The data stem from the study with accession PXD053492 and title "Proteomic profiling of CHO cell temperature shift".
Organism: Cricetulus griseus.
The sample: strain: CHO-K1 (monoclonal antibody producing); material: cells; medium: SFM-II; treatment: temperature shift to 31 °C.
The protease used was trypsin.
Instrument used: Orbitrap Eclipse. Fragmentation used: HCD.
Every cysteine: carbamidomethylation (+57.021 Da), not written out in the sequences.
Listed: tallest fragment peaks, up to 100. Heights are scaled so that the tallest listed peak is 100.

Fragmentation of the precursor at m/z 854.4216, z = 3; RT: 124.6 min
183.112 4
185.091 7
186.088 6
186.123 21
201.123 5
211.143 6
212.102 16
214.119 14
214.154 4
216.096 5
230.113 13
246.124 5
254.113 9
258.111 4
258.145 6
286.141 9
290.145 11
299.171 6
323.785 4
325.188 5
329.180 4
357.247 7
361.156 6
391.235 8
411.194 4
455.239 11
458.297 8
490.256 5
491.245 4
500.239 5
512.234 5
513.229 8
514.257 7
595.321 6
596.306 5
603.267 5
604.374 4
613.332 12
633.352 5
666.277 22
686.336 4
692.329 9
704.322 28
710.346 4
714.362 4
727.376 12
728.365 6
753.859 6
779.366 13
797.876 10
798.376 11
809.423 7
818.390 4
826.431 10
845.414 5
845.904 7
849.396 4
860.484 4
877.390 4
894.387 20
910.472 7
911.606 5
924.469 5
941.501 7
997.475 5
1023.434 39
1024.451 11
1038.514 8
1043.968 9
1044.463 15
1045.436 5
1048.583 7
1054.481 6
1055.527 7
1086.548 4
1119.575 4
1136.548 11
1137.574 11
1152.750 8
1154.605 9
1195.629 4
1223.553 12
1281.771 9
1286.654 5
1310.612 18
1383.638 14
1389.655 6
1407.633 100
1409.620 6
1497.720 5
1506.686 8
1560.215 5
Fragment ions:
mz,ion
290.145,y2
666.277,y5
779.366,y6
894.387,y7
1023.434,y8
1223.553,y10
1407.633,y12
704.322,y12^2+
1506.686,y13
753.859,y13^2+
214.119,b2
500.239,b5
613.332,b6
727.376,b7
826.431,b8
1055.527,b10
1154.605,b11
603.267,y10-H2O^2+
1389.655,y12-H2O
411.194,b4-H2O
595.321,b6-H2O
596.306,b6-NH3
710.346,b7-NH3
809.423,b8-NH3
910.472,b9-NH3
1038.514,b10-NH3
1137.574,b11-NH3
186.123,a2
183.112,VT-H2O internal
185.091,PS internal
201.123,VT internal
212.102,TQ-H2O internal
216.096,NT internal
230.113,TQ internal
325.188,QVP internal
329.180,VTQ internal
First choice: NVNTALNVTQVPSSIEDIFNDDR
Conf.: secure
Alternatives: -
Mods: none | Precursor mass error: +1.0 ppm | Bonds covered: 13 of 22 | Residues whose order the peaks leave open: N1-V2, N3-A5, T9-Q10, P12-S13, S14-I15, F19-D21, D22-R23
Likely co-fragmented peptide: NALQELQQIIVTPIK/2 at m/z 854.50, with b2 186.088, b3 299.171, y3 357.247, y4 458.297, y11 1281.771